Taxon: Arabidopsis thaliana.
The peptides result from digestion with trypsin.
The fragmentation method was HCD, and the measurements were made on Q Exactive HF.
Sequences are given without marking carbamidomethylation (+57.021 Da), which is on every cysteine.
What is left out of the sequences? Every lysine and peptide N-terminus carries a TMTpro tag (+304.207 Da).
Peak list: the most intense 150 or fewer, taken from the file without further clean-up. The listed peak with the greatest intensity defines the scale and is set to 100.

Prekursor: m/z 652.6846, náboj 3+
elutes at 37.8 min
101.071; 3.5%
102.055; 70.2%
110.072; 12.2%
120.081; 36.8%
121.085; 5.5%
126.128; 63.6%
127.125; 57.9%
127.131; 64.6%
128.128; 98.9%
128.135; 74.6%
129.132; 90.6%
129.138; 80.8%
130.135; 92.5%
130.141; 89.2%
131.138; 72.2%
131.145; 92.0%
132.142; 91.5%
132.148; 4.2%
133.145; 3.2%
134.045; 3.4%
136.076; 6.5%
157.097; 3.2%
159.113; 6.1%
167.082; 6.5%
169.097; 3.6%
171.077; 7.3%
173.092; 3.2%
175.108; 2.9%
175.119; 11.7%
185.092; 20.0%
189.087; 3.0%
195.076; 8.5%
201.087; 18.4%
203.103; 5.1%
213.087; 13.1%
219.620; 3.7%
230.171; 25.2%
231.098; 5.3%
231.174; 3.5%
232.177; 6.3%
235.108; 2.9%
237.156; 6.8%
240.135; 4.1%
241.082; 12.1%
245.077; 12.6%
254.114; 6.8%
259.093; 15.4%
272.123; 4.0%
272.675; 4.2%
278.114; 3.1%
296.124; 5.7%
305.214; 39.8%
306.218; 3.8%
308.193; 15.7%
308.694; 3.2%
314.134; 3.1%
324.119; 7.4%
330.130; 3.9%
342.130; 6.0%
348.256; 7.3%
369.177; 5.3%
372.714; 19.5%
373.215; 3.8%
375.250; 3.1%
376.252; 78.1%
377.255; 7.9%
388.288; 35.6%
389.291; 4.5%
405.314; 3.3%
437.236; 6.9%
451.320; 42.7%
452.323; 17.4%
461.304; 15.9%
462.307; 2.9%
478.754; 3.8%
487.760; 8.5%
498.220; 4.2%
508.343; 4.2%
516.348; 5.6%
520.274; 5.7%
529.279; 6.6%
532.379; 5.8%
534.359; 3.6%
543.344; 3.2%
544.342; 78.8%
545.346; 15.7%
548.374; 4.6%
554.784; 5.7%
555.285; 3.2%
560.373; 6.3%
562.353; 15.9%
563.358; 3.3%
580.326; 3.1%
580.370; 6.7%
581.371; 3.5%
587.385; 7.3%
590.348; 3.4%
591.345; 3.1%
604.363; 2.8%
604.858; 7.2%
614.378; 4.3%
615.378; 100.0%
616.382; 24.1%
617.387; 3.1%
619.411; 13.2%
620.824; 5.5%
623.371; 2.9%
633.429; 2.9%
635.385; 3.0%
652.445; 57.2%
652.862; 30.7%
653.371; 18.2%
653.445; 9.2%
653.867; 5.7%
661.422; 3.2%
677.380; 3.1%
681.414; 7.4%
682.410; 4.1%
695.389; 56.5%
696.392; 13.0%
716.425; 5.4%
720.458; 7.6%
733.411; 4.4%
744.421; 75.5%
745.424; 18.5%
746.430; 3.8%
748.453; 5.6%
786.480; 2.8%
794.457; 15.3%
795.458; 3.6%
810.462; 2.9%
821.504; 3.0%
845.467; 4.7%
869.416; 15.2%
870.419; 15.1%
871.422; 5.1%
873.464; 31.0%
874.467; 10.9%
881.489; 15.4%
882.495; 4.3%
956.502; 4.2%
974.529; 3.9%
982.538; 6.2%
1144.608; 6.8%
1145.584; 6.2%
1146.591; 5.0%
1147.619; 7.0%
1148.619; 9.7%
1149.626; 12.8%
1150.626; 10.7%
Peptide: APAAEETTSVKED
Reliability: confident
Modifications: only the fixed ones
Chemical formula: C71[13C]14H140N16[15N]4O31
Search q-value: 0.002
Observed mass: 1955.032 Da
Peak annotations: 615.378: b4, 128.128: tag reporter, 130.135: tag reporter, 131.145: tag reporter, 132.142: tag reporter, 129.132: tag reporter, 130.141: tag reporter, 129.138: tag reporter, 544.342: b3, 376.252: b1, 744.421: b5, 128.135: tag reporter, 131.138: tag reporter, 102.055: immonium E, 127.131: tag reporter, 126.128: tag reporter, 127.125: tag reporter, 695.389: y3, 305.214: whole tag, 873.464: b6, 616.382: b4 iso1, 745.424: b5 iso1, 545.346: b3 iso1, 881.489: y5, 794.457: y4, 619.411: int SVK, 696.392: y3 iso1, 245.077: y2-H2O, 874.467: b6 iso1, 377.255: b1 iso1, 720.458: int TSVK, 587.385: a4, 348.256: a1, 254.114: int AAE-H2O, 982.538: y6, 516.348: a3, 748.453: int SVKE, 716.425: a5, 369.177: int PAAE, 845.467: a6, 882.495: y5 iso1, 498.220: int PAAEE, 132.148: tag reporter, 956.502: b7-H2O, 240.135: int PAA, 272.123: int AAE, 330.130: int AEE, 746.430: b5 iso2, 306.218: whole tag iso1, 795.458: y4 iso1, 133.145: tag reporter, 661.422: int VKE, 617.387: b4 iso2, 677.380: y3-H2O